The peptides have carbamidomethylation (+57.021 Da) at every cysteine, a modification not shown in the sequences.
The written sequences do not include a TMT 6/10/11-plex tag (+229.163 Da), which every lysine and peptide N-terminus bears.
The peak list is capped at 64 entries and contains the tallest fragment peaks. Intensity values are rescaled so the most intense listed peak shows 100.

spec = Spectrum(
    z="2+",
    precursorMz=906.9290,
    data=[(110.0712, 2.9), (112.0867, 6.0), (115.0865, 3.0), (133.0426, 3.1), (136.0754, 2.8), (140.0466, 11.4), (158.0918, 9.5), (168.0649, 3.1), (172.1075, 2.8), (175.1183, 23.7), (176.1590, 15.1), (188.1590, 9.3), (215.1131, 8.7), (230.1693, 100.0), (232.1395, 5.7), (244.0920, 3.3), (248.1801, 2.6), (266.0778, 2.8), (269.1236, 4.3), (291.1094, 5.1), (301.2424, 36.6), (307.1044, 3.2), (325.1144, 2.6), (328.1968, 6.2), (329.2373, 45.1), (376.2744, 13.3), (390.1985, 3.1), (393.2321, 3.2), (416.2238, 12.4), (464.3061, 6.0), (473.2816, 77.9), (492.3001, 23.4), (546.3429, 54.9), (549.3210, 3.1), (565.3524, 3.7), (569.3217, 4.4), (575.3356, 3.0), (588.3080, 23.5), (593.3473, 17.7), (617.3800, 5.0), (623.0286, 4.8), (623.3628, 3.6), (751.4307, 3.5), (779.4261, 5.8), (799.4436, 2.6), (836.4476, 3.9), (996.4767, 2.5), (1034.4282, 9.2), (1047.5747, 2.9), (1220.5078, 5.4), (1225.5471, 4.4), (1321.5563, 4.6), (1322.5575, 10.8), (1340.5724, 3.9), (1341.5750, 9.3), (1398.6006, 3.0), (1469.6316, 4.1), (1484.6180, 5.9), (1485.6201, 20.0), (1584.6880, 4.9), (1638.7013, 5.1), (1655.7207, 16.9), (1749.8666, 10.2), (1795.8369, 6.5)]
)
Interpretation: VYTWGCNDDGALGR (99%)
Calculated monoisotopic mass: 1811.8464 Da
Precursor mass error: -1.6 ppm
Cleavages seen: 10 of 13
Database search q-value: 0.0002
From protein: RCC1-like domain-containing protein (NEMVEDRAFT_v1g237483, A7SSP6)
Measured neutral mass: 1811.843 Da
Labelled peaks:
230.17: intact tag
473.28: y5
329.24: b1
301.24: a1
175.12: y1
588.31: y6
492.30: b2
593.35: b3
1322.56: b9-H2O
158.09: y1-NH3
1034.43: y10
215.11: y2-NH3
328.20: y3-NH3
112.09: immonium R-NH3
464.31: a2
1484.62: y13
779.43: b4
232.14: y2
1220.51: y11
1321.56: y12
1225.55: b8
1340.57: b9
836.45: b5
565.35: a3
751.43: a4
244.09: int. DGA
133.04: immonium C(cam)
575.34: b3-H2O
136.08: immonium Y
996.48: b6

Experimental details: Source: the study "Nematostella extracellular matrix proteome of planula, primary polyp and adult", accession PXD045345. The sample originates from Nematostella vectensis. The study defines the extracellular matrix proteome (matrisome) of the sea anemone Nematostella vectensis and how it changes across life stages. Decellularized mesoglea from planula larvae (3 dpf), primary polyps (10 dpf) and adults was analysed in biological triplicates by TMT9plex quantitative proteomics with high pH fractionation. Conditions of this sample: material: decellularized mesoglea (extracellular matrix). Enzyme: trypsin. Recorded on Q Exactive.